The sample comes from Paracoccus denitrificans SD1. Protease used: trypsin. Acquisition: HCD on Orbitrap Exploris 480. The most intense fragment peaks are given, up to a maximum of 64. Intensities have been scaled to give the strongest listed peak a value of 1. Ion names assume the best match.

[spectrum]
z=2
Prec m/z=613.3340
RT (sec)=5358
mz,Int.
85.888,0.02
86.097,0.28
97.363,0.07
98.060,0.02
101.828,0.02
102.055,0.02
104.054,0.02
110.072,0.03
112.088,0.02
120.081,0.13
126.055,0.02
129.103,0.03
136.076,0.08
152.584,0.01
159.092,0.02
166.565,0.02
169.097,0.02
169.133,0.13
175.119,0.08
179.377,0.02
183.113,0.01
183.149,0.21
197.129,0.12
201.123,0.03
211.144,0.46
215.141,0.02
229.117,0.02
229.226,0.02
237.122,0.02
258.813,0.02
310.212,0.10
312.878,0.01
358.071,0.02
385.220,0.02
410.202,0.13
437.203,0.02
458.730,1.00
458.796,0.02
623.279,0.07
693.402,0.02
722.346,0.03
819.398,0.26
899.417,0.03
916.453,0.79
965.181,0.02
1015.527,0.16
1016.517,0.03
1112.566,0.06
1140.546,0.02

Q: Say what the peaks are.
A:
175.119: y1
437.203: y3
623.279: y4
722.346: y5
819.398: y6
410.202: y6++
916.453: y7
458.730: y7++
1015.527: y8
1112.566: y9
211.144: b2
310.212: b3
183.149: a2
169.133: internal PV-CO
197.129: internal PV
86.097: imm(L/I)
104.054: imm(M)
112.088: imm(R-NH3)
159.092: imm(W)

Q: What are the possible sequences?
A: LPVPPVWMMR (0.99)